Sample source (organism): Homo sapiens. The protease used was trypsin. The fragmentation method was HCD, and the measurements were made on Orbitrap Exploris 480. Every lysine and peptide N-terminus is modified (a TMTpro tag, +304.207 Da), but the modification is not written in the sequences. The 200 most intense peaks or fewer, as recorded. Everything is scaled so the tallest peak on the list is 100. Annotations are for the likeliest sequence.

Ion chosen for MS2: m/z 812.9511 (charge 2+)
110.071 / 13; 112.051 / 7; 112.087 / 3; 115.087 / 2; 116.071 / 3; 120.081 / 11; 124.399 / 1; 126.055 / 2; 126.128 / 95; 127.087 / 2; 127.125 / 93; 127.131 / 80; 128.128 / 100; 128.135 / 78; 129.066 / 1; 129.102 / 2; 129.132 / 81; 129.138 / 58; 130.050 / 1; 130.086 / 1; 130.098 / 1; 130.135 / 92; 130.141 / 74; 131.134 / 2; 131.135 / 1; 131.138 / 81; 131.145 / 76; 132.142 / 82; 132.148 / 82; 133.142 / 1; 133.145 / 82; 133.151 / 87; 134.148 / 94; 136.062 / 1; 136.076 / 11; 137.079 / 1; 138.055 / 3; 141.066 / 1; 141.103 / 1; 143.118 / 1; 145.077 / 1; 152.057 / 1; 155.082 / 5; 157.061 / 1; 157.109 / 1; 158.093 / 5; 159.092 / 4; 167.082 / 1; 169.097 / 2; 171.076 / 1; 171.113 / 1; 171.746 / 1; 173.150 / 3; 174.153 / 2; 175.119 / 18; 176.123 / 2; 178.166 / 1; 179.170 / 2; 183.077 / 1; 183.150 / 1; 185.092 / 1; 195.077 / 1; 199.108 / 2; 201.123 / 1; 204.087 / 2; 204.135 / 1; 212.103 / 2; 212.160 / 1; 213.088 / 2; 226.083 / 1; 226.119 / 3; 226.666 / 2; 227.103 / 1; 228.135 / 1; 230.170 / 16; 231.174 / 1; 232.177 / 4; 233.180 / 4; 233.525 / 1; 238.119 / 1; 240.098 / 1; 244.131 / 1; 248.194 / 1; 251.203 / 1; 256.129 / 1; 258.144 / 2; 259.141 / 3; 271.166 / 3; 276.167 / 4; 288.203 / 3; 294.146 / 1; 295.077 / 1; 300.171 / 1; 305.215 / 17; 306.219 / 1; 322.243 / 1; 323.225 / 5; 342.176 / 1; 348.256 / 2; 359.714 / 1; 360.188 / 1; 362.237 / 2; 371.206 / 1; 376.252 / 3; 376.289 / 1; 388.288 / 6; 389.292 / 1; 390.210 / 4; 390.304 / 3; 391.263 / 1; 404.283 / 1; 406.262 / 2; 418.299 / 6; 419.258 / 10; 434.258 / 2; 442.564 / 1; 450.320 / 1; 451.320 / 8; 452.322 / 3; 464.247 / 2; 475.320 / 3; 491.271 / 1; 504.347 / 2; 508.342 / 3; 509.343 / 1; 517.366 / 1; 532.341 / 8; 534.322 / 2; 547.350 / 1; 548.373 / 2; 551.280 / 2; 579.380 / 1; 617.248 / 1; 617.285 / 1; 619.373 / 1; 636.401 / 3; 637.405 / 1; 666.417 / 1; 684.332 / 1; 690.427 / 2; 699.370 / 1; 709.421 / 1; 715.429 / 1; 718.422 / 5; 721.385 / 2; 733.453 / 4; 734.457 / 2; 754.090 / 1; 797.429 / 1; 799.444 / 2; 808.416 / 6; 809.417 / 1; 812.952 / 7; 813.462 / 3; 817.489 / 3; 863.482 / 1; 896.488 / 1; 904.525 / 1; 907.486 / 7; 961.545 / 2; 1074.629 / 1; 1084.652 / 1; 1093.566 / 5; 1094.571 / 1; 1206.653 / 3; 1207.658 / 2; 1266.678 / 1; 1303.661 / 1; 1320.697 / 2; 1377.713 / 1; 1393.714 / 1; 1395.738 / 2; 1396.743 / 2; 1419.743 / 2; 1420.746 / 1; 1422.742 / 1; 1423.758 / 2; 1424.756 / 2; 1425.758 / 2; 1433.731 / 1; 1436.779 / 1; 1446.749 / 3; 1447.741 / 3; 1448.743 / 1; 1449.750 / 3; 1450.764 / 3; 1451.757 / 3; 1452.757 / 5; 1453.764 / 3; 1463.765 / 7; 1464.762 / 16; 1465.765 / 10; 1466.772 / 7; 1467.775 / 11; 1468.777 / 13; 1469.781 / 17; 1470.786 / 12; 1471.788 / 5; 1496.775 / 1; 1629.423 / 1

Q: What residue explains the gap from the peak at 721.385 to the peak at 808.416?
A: gap=87.031; residue=serine (S); residue mass=87.032

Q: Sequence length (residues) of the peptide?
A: Its length is 12 residues.

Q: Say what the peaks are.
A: immonium R-NH3 112.09, reporter 126.13, reporter 127.13, reporter 127.13, reporter 128.13, reporter 128.14, reporter 129.13, reporter 129.14, reporter 130.14, reporter 130.14, reporter 131.13, reporter 131.14, reporter 131.14, reporter 131.15, reporter 132.14, reporter 132.15, reporter 133.14, reporter 133.15, reporter 133.15, reporter 134.15, y1-H2O 157.11, y1-NH3 158.09, immonium W 159.09, y1 175.12, y1 M+1 176.12, int(VSG-H2O) 226.12, int(VSG) 244.13, int(SGL) 258.14, y2-NH3 259.14, y2 276.17, cleaved tag 305.22, cleaved tag M+1 306.22, y3-NH3 360.19, a1 391.26, b1 419.26, y4 464.25, a2 504.35, b2 532.34, y5 551.28, a3 690.43, b3 718.42, y7 721.39, y8 808.42, y8 M+1 809.42, parent²⁺ 812.95, b4 817.49, b5 904.53, y9 907.49, b6 961.55, b7 1074.63, y10 1093.57, y10 M+1 1094.57, y11 1206.65, y11 M+1 1207.66

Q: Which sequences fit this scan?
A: NLWVSGLSSTTR
Estimated confidence: secure

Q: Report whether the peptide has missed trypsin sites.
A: Zero missed sites.

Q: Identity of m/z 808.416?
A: m/z 808.416 is due to y8, that is, the last 8 residues (SGLSSTTR), charge 1+.

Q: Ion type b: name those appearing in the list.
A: b1, b2, b3, b4, b5, b6 and b7.